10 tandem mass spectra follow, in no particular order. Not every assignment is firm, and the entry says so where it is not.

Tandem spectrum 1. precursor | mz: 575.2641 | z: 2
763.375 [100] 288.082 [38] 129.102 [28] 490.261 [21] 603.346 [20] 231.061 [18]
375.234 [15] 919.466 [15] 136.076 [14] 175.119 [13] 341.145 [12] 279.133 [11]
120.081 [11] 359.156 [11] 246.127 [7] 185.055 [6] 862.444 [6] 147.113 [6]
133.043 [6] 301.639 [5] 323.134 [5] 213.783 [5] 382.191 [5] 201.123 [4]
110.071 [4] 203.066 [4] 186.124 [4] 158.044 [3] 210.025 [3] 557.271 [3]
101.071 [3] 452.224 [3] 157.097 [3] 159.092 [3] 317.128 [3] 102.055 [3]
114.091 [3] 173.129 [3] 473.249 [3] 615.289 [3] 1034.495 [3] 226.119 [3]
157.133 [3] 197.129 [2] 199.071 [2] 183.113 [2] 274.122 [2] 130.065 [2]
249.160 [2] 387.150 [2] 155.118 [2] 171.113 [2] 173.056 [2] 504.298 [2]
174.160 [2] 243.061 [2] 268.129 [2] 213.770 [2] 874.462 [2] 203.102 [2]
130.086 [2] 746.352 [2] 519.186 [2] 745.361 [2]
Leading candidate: N[Deamidated]DGVC[Carbamidomethyl]IDSIR [0.99]
Error: +0.4 ppm
Protein: Vitamin K-dependent protein Z (proz.L, A0A1L8HH14)
Fragment ions:
175.12  y1 +R
375.23  y3 +SI
490.26  y4 +D
603.35  y5 +I
763.38  y6 +C[Carbamidomethyl]
382.19  y6++
862.44  y7 +V
919.47  y8 +G
1034.50  y9 +D
231.06  b2 +N[Deamidated]D
288.08  b3 +G
387.15  b4 +V
745.36  y6-H2O
746.35  y6-NH3
203.07  a2
359.16  a4
129.10  internal GV-CO
157.10  internal GV
173.06  internal DG
173.13  internal SI-CO
183.11  internal SI-H2O
201.12  internal SI
246.13  internal C[Carbamidomethyl]I-CO
274.12  internal C[Carbamidomethyl]I
317.13  internal GVC[Carbamidomethyl]
133.04  imm(C(cam))

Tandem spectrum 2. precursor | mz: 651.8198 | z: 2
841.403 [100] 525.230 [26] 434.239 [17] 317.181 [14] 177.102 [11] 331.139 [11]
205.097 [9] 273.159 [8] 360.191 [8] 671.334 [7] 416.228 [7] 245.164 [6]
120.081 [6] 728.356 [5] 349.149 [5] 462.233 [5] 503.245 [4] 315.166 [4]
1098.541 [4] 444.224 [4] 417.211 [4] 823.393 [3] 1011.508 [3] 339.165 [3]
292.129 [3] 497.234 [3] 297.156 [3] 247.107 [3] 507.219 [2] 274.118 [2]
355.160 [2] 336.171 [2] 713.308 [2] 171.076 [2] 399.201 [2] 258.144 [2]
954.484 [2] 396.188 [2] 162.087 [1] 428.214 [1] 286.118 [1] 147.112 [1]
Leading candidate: GFSGLP[Oxidation]GPAGEP[Oxidation]GK [0.75]
Fragment ions:
147.11  y1 +K
317.18  y3 +P[Oxidation]G
503.25  y5 +GE
671.33  y7 +PA
336.17  y7++
728.36  y8 +G
841.40  y9 +P[Oxidation]
954.48  y10 +L
1011.51  y11 +G
1098.54  y12 +S
205.10  b2 +GF
292.13  b3 +S
349.15  b4 +G
462.23  b5 +L
428.21  y4-H2O
823.39  y9-H2O
274.12  b3-H2O
331.14  b4-H2O
444.22  b5-H2O
177.10  a2
434.24  a5
171.08  internal P[Oxidation]G
258.14  internal SGL
339.17  internal P[Oxidation]GPA
355.16  internal PAGE
396.19  internal P[Oxidation]GPAG
525.23  internal P[Oxidation]GPAGE
120.08  imm(F)

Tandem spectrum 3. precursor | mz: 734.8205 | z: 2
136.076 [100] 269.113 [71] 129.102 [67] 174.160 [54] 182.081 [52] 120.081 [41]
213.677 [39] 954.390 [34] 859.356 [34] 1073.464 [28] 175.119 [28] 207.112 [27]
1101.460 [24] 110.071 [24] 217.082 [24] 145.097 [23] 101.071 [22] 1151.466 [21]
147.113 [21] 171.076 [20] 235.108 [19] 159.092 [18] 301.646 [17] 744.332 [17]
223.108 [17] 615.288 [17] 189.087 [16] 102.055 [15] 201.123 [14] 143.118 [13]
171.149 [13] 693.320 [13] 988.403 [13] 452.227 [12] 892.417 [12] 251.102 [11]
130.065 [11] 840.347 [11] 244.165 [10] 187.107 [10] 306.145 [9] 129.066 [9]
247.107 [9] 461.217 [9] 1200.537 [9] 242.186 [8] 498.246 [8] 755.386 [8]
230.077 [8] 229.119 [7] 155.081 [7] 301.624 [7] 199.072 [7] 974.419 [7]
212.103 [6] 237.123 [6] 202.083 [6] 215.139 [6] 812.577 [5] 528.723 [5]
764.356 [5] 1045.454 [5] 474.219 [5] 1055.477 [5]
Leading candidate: TDNSDGIHNFVSY [0.99]
Error: -0.1 ppm
Protein: Kininogen 1 L homeolog precursor (kng1.L, Q5XKA7)
Fragment ions:
182.08  y1 +Y
269.11  y2 +S
217.08  b2 +TD
840.35  b8
954.39  b9 +N
1101.46  b10 +F
1200.54  b11 +V
251.10  y2-H2O
199.07  b2-H2O
189.09  a2
1073.46  a10
498.25  internal HNFV
110.07  imm(H)
120.08  imm(F)
136.08  imm(Y)

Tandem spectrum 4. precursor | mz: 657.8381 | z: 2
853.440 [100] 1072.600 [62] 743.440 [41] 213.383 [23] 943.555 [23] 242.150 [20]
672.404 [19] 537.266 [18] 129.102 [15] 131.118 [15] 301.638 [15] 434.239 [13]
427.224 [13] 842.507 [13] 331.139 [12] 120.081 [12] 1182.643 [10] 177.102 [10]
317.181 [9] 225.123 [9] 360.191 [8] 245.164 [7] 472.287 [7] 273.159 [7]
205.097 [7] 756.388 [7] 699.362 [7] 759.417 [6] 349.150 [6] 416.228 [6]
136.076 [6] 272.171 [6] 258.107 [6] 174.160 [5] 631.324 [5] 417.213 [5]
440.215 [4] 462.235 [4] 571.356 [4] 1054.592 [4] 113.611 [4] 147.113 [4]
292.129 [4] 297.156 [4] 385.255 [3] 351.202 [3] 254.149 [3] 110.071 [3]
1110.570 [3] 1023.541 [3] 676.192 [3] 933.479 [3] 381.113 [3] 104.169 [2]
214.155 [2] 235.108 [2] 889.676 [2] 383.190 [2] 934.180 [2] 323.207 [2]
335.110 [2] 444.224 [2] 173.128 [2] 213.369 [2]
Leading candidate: GFSGLPGPVGEP[Oxidation]GK [0.75]
Fragment ions:
147.11  y1 +K
317.18  y3 +P[Oxidation]G
699.36  y7
756.39  y8 +G
853.44  y9 +P
427.22  y9++
1023.54  y11 +GL
1110.57  y12 +S
205.10  b2 +GF
292.13  b3 +S
349.15  b4 +G
462.24  b5 +L
129.10  y1-H2O
331.14  b4-H2O
444.22  b5-H2O
177.10  a2
434.24  a5
254.15  internal GPV
351.20  internal PGPV
383.19  internal PVGE
537.27  internal PGPVGE
120.08  imm(F)

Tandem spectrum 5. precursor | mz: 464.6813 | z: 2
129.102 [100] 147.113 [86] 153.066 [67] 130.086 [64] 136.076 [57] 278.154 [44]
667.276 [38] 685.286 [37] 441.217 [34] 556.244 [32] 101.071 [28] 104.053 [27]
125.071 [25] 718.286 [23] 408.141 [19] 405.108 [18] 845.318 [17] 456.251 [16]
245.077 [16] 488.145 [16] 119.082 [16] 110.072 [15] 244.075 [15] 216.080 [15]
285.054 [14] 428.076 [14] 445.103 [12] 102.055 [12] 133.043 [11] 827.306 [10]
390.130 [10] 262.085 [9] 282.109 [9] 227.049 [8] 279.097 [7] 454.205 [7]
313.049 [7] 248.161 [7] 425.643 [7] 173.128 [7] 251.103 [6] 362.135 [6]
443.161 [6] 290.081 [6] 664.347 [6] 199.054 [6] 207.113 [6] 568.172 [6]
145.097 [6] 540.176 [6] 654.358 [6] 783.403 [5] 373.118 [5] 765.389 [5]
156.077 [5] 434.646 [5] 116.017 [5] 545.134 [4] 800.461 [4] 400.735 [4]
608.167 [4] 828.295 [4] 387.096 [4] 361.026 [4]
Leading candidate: T[Dehydrated]C[Carbamidomethyl]EDYMK [0.90]
Error: +1.5 ppm
Fragment ions:
147.11  y1 +K
278.15  y2 +M
441.22  y3 +Y
556.24  y4 +D
685.29  y5 +E
845.32  y6 +C[Carbamidomethyl]
244.08  b2 +T[Dehydrated]C[Carbamidomethyl]
373.12  b3 +E
488.15  b4 +D
129.10  y1-H2O
130.09  y1-NH3
667.28  y5-H2O
827.31  y6-H2O
828.30  y6-NH3
216.08  a2
245.08  internal ED
251.10  internal DY-CO
262.09  internal C[Carbamidomethyl]E-CO
279.10  internal DY
290.08  internal C[Carbamidomethyl]E
387.10  internal C[Carbamidomethyl]ED-H2O
390.13  internal EDY-H2O
405.11  internal C[Carbamidomethyl]ED
408.14  internal EDY
568.17  internal C[Carbamidomethyl]EDY
102.06  imm(E)
104.05  imm(M)
133.04  imm(C(cam))
136.08  imm(Y)

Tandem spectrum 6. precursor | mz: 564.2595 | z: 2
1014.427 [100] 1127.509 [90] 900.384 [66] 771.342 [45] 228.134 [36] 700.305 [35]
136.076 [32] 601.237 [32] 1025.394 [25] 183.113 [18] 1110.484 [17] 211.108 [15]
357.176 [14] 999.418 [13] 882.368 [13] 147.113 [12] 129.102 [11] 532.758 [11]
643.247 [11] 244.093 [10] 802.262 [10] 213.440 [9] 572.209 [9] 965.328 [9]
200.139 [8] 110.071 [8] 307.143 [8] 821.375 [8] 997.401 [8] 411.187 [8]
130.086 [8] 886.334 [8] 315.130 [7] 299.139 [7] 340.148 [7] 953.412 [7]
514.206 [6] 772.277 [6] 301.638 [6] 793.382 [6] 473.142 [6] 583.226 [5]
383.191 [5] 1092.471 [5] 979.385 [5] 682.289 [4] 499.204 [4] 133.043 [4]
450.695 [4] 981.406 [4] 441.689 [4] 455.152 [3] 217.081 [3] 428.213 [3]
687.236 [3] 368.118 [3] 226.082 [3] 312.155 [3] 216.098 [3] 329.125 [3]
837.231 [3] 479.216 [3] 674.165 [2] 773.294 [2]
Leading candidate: unidentified

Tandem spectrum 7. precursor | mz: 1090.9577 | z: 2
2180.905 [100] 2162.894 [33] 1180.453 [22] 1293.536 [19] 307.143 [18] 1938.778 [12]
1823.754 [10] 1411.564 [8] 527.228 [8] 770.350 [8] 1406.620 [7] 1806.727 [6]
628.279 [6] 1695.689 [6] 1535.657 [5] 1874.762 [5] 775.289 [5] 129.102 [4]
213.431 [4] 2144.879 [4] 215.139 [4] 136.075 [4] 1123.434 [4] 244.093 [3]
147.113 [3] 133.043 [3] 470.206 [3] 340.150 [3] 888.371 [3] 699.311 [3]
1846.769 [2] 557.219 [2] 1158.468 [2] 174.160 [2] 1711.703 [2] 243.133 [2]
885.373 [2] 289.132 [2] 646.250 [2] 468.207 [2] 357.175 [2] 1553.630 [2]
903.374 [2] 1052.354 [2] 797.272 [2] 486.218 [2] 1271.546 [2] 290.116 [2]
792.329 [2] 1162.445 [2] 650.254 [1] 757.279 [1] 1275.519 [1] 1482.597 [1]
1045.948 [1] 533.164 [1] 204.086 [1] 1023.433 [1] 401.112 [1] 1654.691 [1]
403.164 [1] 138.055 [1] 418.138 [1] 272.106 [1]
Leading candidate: ELDQC[Carbamidomethyl]EILGSEDAATGYC[Carbamidomethyl]K with a sodium ion in place of a proton (+21.982 Da); the site is not settled [0.90]
Protein: Fetuin-B (fetub.L, A0A1L8GA27)
Fragment ions:
147.11  y1 +K
307.14  y2 +C[Carbamidomethyl]
470.21  y3 +Y
527.23  y4 +G
628.28  y5 +T
699.31  y6 +A
770.35  y7 +A
885.37  y8 +D
1123.43  y10 +SE[Cation:Na]
1180.45  y11 +G
1293.54  y12 +L
1406.62  y13 +I
1535.66  y14 +E
1695.69  y15 +C[Carbamidomethyl]
1823.75  y16 +Q
1938.78  y17 +D
243.13  b2 +EL
486.22  b4 +DQ
646.25  b5 +C[Carbamidomethyl]
775.29  b6 +E
888.37  b7 +I
1411.56  b12
1482.60  b13 +A
1553.63  b14 +A
1654.69  b15 +T
1711.70  b16 +G
1874.76  b17 +Y
129.10  y1-H2O
289.13  y2-H2O
290.12  y2-NH3
1162.45  y11-H2O
1275.52  y12-H2O
1806.73  y16-NH3
903.37  y16-H2O++
340.15  b3-H2O
468.21  b4-H2O
757.28  b6-H2O
215.14  a2
1846.77  a17
2180.91  precursor
244.09  internal DQ
357.18  internal LDQ
403.16  internal C[Carbamidomethyl]EI
418.14  internal QC[Carbamidomethyl]E
533.16  internal DQC[Carbamidomethyl]E
133.04  imm(C(cam))
136.08  imm(Y)

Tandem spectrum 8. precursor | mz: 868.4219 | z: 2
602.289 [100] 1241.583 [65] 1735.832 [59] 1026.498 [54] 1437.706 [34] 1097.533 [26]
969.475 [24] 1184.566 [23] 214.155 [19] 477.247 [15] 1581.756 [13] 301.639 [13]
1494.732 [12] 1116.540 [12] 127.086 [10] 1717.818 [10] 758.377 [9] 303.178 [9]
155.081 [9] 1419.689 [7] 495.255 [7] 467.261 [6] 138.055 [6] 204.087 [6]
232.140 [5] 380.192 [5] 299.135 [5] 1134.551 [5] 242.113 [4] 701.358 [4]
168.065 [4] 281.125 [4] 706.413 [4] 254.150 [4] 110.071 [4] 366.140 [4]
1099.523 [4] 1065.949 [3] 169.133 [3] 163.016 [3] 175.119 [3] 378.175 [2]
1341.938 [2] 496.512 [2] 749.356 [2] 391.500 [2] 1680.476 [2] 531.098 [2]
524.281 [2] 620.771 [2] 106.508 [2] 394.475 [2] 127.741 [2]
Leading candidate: GPSGPVGSAGPNGVP[Oxidation]GEAGR [0.70]
Fragment ions:
175.12  y1 +R
232.14  y2 +G
303.18  y3 +A
602.29  y6 +P[Oxidation]GE
701.36  y7 +V
758.38  y8 +G
969.48  y10 +PN
1026.50  y11 +G
1097.53  y12 +A
1184.57  y13 +S
1241.58  y14 +G
1437.71  y16 +PV
1494.73  y17 +G
1581.76  y18 +S
155.08  b2 +GP
242.11  b3 +S
299.14  b4 +G
495.26  b6 +PV
1134.55  b14
1419.69  y16-H2O
281.13  b4-H2O
378.18  b5-H2O
477.25  b6-H2O
749.36  b10-H2O
1116.54  b14-H2O
127.09  a2
467.26  a6
1735.83  precursor
254.15  internal GPV

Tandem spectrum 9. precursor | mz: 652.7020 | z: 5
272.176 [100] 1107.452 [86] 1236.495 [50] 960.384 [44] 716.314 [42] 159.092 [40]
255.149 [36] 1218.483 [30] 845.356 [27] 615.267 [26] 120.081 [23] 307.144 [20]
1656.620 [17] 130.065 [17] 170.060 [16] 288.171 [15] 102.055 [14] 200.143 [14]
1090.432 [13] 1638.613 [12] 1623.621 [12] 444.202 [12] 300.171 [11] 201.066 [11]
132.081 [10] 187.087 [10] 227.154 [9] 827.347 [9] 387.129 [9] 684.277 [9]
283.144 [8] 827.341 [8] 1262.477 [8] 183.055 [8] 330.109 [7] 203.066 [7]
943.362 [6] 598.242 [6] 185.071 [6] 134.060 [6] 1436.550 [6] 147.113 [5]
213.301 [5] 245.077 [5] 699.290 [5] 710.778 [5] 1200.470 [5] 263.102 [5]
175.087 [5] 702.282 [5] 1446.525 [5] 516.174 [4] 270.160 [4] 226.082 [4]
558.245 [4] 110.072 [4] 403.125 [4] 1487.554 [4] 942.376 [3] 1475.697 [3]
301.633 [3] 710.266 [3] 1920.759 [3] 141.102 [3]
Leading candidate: unknown

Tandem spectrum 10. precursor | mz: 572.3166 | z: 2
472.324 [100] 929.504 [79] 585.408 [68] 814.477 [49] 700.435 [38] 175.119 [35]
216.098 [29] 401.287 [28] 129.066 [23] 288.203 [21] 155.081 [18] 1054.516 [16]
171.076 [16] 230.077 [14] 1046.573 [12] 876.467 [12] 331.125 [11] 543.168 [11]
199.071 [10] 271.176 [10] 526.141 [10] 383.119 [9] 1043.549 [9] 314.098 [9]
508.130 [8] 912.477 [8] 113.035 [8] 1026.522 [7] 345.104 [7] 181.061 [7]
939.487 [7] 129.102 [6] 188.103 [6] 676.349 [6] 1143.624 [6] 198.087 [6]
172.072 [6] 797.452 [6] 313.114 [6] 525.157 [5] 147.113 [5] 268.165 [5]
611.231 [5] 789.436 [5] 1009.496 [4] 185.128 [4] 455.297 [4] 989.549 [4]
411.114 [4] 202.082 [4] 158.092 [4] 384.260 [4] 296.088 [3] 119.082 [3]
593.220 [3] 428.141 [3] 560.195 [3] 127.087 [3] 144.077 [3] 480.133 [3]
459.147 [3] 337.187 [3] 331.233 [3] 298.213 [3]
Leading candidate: PGLSLSEEALK [0.90]
Error: +0.3 ppm
Protein: Uncharacterized protein LOC108704227 (LOC108704227, A0A8J0U4U7)
Fragment ions:
147.11  y1 +K
331.23  y3 +AL
676.35  y6 +SEE
789.44  y7 +L
876.47  y8 +S
989.55  y9 +L
1046.57  y10 +G
155.08  b2 +PG
268.17  b3 +L
129.10  y1-H2O
337.19  b4-H2O
127.09  a2
1143.62  precursor

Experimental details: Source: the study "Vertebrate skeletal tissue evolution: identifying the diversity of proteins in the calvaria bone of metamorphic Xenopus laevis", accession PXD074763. Source species: Xenopus laevis. The proteins were cleaved with trypsin. What were the spectra measured on? Q Exactive HF-X. Where isotope peaks gave a fragment's charge, it was converted to its singly charged m/z.